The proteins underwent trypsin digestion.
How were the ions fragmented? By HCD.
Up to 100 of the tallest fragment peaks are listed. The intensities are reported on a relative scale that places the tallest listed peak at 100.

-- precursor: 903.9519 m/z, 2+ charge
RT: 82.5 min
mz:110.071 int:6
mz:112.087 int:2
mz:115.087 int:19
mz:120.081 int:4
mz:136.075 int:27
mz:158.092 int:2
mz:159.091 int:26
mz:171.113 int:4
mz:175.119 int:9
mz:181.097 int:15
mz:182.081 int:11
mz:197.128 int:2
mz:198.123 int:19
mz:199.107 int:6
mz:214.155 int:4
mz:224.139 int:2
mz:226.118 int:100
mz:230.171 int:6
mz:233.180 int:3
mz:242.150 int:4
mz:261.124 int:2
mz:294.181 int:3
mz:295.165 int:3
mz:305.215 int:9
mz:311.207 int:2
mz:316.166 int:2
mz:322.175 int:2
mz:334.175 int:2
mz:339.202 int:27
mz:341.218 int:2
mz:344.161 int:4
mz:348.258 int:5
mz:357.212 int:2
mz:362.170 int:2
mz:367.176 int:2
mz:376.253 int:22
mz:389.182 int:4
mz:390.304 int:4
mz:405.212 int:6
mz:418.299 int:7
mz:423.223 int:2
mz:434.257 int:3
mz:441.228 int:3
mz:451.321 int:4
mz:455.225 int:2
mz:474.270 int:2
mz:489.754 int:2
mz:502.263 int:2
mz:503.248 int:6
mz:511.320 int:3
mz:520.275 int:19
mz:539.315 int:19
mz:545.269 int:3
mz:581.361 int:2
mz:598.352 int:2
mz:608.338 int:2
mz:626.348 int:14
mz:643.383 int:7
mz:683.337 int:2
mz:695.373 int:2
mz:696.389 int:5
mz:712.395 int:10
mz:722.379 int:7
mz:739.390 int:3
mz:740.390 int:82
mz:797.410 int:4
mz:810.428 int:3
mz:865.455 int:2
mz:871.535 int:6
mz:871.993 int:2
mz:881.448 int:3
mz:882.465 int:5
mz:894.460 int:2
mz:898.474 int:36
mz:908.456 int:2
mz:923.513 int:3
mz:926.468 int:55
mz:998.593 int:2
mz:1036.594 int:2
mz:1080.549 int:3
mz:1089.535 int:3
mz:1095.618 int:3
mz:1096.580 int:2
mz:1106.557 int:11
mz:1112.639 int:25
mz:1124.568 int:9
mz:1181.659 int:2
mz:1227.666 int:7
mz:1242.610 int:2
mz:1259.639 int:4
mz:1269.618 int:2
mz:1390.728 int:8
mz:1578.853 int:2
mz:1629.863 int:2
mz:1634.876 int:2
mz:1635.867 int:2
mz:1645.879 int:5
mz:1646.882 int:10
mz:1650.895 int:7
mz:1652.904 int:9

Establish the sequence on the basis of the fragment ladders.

The precursor's neutral mass is 1805.889 Da, given m/z 903.9519 and charge 2+.

Beginning at water plus a proton (19.018), read the y ions from the C-terminus:
y1 182.081: +163.063 = Y
y2 295.165: +113.084 = L/I
y3 423.223: +128.058 = Q
y4 520.275: +97.052 = P
y5 683.337: +163.062 = Y
y7 881.448: +198.111 = maybe P + T; order not shown
MH+ - last y ion: 925.45 = an open gap

In the b series, reading runs from the N-terminus and begins at a proton (1.007):
b1 376.253: +375.246 = A with the terminal +304.21
b2 539.315: +163.062 = Y
b3 626.348: +87.033 = S
b4 740.390: +114.042 = N
b5 926.468: +186.078 = W
b7 1124.568: +198.100 = maybe P + T; order not shown

These steps get as far as (tmtpro)-AYSNW<gap 198.100>YPQLY, leaving the gaps open. Mass does not tell L from I, so L stands for either.

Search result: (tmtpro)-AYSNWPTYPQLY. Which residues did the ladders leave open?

198.100 Da is PT, whose residues add up to 198.100.
Whole peptide: calculated 1805.895 Da, measured 1805.889.

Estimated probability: 0.99
Fragment annotation: 226.12 [int. PQ] | 740.39 [b4] | 926.47 [b5] | 898.47 [a5] | 136.08 [immonium Y] | 339.20 [int. PQL] | 159.09 [immonium W] | 376.25 [b1] | 520.28 [y4] | 539.32 [b2] | 198.12 [int. PQ-CO] | 181.10 [int. PT-H2O] | 626.35 [b3] | 1106.56 [b7-H2O] | 182.08 [y1] | 712.40 [a4] | 305.22 [tag ion] | 1124.57 [b7] | 722.38 [b4-H2O] | 405.21 [y3-H2O] | 503.25 [y4-NH3] | 199.11 [int. PT] | 348.26 [a1] | 389.18 [int. YPQ] | 171.11 [int. PT-CO] | 214.16 [int. QL-CO] | 344.16 [int. PTY-H2O] | 242.15 [int. QL] | 511.32 [a2] | 295.17 [y2] | 881.45 [y7] | 598.35 [a3] | 608.34 [b3-H2O] | 502.26 [y4-H2O] | 1269.62 [b8-H2O] | 1096.58 [a7] | 423.22 [y3] | 683.34 [y5] | 908.46 [b5-H2O] | 261.12 [int. YP] | 362.17 [int. PTY]